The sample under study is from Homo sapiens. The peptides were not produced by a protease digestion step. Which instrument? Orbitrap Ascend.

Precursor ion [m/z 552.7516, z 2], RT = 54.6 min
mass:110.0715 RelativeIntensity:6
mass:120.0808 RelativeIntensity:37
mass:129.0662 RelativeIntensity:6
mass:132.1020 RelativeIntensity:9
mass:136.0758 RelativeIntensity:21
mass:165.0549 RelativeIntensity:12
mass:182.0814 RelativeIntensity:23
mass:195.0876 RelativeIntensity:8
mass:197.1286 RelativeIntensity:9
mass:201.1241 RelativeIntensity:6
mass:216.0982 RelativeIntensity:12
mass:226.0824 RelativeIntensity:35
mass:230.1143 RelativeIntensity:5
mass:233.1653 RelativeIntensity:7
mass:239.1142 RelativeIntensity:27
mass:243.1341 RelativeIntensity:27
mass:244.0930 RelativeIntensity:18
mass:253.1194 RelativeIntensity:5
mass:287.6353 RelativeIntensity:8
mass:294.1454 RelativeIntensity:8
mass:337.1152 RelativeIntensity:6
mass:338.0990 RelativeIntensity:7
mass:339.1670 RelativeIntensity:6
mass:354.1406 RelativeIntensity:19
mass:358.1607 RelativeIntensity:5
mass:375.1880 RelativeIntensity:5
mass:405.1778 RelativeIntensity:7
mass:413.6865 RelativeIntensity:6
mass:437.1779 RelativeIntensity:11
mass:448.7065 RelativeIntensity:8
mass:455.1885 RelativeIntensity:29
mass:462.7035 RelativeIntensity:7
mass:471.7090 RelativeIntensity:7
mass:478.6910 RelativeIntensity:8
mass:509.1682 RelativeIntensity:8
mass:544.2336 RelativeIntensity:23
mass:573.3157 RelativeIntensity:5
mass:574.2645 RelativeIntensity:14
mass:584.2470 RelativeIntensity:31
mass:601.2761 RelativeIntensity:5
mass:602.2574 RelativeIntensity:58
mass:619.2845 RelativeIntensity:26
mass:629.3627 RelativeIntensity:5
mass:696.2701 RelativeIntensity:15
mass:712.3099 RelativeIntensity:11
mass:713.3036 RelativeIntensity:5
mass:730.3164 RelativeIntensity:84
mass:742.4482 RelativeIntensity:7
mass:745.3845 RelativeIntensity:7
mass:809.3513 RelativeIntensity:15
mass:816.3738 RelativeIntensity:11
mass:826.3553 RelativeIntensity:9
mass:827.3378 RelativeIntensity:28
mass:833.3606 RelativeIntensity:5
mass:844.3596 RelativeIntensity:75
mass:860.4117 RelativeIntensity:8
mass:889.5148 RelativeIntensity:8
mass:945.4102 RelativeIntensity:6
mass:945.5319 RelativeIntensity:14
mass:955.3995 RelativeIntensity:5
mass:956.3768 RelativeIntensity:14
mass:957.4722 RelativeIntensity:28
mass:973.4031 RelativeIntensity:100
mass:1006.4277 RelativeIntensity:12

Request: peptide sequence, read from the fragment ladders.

The precursor m/z of 552.7516 at charge 2+ translates to a neutral mass of 1103.489 Da.

From the N-terminus, the b series, with one proton (1.007) as its origin:
b2 239.1142: +238.1069 = a gap, perhaps H + T
b3 354.1406: +115.0264 = D
b4 455.1885: +101.0479 = T
b5 602.2574: +147.0689 = F
b6 730.3164: +128.0590 = Q
b7 844.3596: +114.0432 = N
b8 973.4031: +129.0435 = E
MH+ - H2O - last b ion: 113.08 = L/I

These singly charged ions give only part of the sequence: {238.1069}DTFQNEL. Any L could be I.

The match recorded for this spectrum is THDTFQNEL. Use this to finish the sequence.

TH accounts for the 238.1069 gap (calc. 238.107).
Its calculated mass is 1103.488 Da, and the precursor gives 1103.489.

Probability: 99%
Peak assignments: 132.1020 = y1, 375.1880 = y3, 239.1142 = b2, 354.1406 = b3, 455.1885 = b4, 602.2574 = b5, 730.3164 = b6, 844.3596 = b7, 973.4031 = b8, 243.1341 = y2-H2O, 358.1607 = y3-NH3, 437.1779 = b4-H2O, 584.2470 = b5-H2O, 712.3099 = b6-H2O, 826.3553 = b7-H2O, 827.3378 = b7-NH3, 955.3995 = b8-H2O, 956.3768 = b8-NH3, 478.6910 = b8-NH3^2, 574.2645 = a5, 945.4102 = a8, 544.2336 = p-NH3^2, 216.0982 = int. NE-CO, 226.0824 = int. NE-H2O, 244.0930 = int. NE, 110.0715 = imm(H), 120.0808 = imm(F)